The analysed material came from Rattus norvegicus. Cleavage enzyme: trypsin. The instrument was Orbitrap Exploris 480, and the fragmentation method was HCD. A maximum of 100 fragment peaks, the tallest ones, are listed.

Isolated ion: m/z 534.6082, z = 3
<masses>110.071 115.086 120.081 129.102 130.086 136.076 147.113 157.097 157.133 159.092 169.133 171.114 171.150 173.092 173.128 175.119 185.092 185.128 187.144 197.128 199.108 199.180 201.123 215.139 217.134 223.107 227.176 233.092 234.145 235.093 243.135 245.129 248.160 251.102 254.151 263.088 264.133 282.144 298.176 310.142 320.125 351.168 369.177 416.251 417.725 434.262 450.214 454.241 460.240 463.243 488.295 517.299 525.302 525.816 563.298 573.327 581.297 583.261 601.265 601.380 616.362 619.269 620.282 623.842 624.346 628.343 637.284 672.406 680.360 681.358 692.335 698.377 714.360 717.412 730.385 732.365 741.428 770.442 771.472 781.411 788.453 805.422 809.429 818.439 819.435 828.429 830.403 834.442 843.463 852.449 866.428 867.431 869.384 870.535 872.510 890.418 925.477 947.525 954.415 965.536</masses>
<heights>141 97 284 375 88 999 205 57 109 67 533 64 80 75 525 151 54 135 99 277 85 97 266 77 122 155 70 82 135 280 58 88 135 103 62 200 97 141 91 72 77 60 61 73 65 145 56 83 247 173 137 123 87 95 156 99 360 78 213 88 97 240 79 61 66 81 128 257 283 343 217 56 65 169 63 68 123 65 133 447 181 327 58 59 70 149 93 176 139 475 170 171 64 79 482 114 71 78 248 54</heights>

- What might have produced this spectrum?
  YSSPTTIATVM(+15.99)SLSK, probability 0.99

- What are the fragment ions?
  129.102 = y1-H2O, 130.086 = y1-NH3, 136.076 = imm(Y), 147.113 = y1, 223.107 = a2, 233.092 = b2-H2O, 234.145 = y2, 251.102 = b2, 282.144 = y5-H2O(2+), 310.142 = a3, 320.125 = b3-H2O, 416.251 = y4-H2O, 417.725 = y8-H2O(2+), 434.262 = y4, 517.299 = y5-CH4SO, 581.297 = y5, 616.362 = y6-CH4SO, 619.269 = b6-H2O, 623.842 = y12-H2O(2+), 624.346 = y12-H2O(2+)+i, 637.284 = b6, 680.360 = y6, 717.412 = y7-CH4SO, 732.365 = b7-H2O, 781.411 = y7, 788.453 = y8-CH4SO, 834.442 = y8-H2O, 852.449 = y8, 947.525 = y9-H2O, 965.536 = y9

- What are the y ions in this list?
  y1, y2, y4, y5, y6, y7, y8 and y9.